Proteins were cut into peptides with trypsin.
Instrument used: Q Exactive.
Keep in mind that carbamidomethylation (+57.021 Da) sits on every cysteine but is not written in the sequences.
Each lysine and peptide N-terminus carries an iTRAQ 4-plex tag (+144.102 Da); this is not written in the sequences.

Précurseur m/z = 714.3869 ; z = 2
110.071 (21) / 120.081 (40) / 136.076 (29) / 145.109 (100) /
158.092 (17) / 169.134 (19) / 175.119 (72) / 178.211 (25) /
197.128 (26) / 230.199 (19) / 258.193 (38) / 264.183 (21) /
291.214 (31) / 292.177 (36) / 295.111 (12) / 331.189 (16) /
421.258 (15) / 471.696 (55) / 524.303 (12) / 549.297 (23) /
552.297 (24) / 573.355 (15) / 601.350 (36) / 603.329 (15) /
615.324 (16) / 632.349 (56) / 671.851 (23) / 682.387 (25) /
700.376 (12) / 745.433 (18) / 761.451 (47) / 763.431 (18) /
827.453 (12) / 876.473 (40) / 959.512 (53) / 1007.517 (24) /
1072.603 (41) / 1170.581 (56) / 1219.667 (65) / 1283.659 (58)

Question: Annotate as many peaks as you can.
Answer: 175.119 is y1 +R; 632.349 is y5; 745.433 is y6 +L; 876.473 is y7 +M; 1007.517 is y8 +M; 1170.581 is y9 +Y; 258.193 is b1 +L; 421.258 is b2 +Y; 552.297 is b3 +M; 158.092 is y1-NH3; 615.324 is y5-NH3; 230.199 is a1; 524.303 is a3; 120.081 is imm(F); 136.076 is imm(Y); 145.109 is whole tag

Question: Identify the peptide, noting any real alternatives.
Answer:
* LYMMLPVFNR (very high)

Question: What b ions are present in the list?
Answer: b1, b2 and b3.

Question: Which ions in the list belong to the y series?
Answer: y1, y5, y6, y7, y8 and y9.

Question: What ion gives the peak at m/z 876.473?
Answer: The ion at m/z 876.473 is y7, corresponding to the last 7 residues (MLPVFNR), charge 1+.